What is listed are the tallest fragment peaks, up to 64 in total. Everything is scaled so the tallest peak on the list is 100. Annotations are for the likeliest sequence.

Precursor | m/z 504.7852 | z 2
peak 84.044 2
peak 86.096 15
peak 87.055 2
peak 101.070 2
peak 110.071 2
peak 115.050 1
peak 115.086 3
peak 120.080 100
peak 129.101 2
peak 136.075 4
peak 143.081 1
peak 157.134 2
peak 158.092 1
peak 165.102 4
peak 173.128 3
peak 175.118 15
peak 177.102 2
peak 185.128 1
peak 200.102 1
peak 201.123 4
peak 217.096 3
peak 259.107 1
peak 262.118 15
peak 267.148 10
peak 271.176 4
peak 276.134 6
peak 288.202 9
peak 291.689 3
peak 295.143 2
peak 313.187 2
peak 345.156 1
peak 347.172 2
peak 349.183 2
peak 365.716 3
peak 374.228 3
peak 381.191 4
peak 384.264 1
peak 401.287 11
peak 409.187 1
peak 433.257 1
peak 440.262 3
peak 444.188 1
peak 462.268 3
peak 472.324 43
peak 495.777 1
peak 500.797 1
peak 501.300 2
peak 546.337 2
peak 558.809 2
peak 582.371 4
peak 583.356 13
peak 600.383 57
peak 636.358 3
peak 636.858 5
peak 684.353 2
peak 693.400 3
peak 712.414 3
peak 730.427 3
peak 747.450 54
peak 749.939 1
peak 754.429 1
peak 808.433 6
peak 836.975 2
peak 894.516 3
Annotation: 84.044 [immonium Q-NH3], 86.096 [immonium L/I], 87.055 [a2], 101.070 [immonium Q], 115.050 [b2], 120.080 [immonium F], 157.134 [int(AL-CO)], 158.092 [y1-NH3], 175.118 [y1], 185.128 [int(AL)], 200.102 [int(QA)], 262.118 [b3], 267.148 [int(FF-CO)], 271.176 [y2-NH3], 276.134 [int(FQ)], 288.202 [y2], 295.143 [int(FF)], 313.187 [int(QAL)], 347.172 [int(FQA)], 365.716 [y6-NH3²⁺], 374.228 [y6²⁺], 381.191 [a4], 384.264 [y3-NH3], 401.287 [y3], 409.187 [b4], 472.324 [y4], 495.777 [parent-H2O²⁺], 583.356 [y5-NH3], 600.383 [y5], 730.427 [y6-NH3], 747.450 [y6], 894.516 [y7]
Candidate sequences:
#1 GGFFQALLR: 99%
Modified residues: none; Chemical formula: C48H73N13O11; Monoisotopic mass: 1007.5553 Da; Precursor mass error: +0.6 ppm; Intensity explained: 83%; Taxon: Toxoplasma gondii; Observed mass: 1007.556 Da

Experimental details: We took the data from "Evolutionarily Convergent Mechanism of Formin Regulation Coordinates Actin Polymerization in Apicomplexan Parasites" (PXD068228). The sample comes from Toxoplasma gondii ME49. Sample conditions: strain: ME49; extract: in-gel tryptic digest. The enzyme used for digestion was trypsin. The peptides were measured on Orbitrap Eclipse.